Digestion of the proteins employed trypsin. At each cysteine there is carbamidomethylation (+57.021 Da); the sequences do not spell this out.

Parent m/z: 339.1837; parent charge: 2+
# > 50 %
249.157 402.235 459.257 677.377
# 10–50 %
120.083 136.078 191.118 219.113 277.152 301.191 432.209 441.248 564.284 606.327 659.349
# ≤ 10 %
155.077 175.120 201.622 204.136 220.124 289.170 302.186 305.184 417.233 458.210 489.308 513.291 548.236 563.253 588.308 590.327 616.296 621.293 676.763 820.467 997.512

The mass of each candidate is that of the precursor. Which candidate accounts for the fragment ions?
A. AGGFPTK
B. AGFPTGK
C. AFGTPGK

Final answer: C, AFGTPGK. Match counts for b and y ions: 1 for A, 5 for B and 7 for C.

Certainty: high
Ions assigned: {"204.136": "y2", "301.191": "y3", "402.235": "y4", "201.622": "y4^2+", "459.257": "y5", "606.327": "y6", "219.113": "b2", "441.248": "y5-H2O", "588.308": "y6-H2O", "191.118": "a2", "120.083": "immonium F"}